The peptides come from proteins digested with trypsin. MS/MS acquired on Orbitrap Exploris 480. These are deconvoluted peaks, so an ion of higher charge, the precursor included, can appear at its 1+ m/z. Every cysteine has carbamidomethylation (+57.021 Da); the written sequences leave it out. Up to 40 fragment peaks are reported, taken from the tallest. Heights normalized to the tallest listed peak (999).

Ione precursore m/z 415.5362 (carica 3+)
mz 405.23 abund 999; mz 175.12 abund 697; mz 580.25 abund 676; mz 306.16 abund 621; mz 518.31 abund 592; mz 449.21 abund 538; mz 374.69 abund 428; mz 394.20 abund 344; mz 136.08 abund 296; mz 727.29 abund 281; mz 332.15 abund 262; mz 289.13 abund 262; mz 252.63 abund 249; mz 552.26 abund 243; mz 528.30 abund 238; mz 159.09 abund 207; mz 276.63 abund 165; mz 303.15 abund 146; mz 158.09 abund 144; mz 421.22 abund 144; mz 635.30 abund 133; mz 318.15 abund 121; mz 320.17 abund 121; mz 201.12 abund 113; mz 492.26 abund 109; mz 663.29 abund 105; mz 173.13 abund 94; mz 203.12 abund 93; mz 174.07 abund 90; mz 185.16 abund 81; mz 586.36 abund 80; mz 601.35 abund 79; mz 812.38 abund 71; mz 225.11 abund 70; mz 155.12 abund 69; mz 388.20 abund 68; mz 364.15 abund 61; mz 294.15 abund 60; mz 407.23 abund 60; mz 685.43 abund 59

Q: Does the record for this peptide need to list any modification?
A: Yes, it carries oxidation on M5.

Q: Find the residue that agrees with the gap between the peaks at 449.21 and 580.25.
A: The residue matching the gap of 131.04 is methionine (M), residue mass 131.04.

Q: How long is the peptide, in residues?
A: 9 amino acid residues.

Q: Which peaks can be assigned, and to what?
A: 175.12 -> y1 +R; 306.16 -> y2 +M; 405.23 -> y3 +V; 518.31 -> y4 +I; 320.17 -> b2 +YR; 449.21 -> b3 +E; 225.11 -> b3^2+; 580.25 -> b4 +M; 727.29 -> b5 +M(ox); 364.15 -> b5^2+; 158.09 -> y1-NH3; 289.13 -> y2-NH3; 388.20 -> y3-NH3; 601.35 -> y5-CH4SO; 303.15 -> b2-NH3; 663.29 -> b5-CH4SO; 421.22 -> a3; 552.26 -> a4; 394.20 -> precursor-CH4SO^3+; 136.08 -> Imm-Y

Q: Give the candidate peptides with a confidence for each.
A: YREMM(ox)IVMR (prob. 98%)

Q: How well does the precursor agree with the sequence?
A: The calculated value is m/z 415.5365, and the resulting error is -0.6 ppm.

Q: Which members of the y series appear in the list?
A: y1, y2, y3 and y4.